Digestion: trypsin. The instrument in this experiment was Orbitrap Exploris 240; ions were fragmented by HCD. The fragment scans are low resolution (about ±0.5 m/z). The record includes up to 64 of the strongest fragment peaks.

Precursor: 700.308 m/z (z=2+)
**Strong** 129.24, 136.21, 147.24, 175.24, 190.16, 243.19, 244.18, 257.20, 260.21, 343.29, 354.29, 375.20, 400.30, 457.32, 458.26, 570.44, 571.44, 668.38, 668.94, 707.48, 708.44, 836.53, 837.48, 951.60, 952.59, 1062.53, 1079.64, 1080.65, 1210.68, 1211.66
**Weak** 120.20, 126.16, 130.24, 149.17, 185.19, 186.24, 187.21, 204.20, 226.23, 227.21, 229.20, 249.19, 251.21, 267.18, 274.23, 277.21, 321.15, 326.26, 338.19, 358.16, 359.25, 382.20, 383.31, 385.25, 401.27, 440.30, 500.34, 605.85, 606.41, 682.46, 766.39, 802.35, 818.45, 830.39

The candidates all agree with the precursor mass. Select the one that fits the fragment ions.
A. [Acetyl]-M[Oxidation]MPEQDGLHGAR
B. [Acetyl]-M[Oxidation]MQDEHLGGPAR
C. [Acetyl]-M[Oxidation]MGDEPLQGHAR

Answer B: [Acetyl]-M[Oxidation]MQDEHLGGPAR. Ion matches (b and y): 7 for A, 16 for B and 8 for C.

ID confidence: 0.98
Matched peaks: y1 +R at 175.24, y3 +PA at 343.29, y4 +G at 400.30, y5 +G at 457.32, y6 +L at 570.44, y7 +H at 707.48, y7++ at 354.29, y8 +E at 836.53, y9 +D at 951.60, y10 +Q at 1079.64, y11 +M at 1210.68, y11++ at 605.85, b1 +[Acetyl]-M[Oxidation] at 190.16, b2 +M at 321.15, b6 at 830.39, y2-NH3 at 229.20, y3-NH3 at 326.26, y4-NH3 at 383.31, y5-NH3 at 440.30, y8-H2O at 818.45, a6 at 802.35, y4 isotope at 401.27, y5 isotope at 458.26, y6 isotope at 571.44, y7 isotope at 708.44, y8 isotope at 837.48, y9 isotope at 952.59, y10 isotope at 1080.65, y11 isotope at 1211.66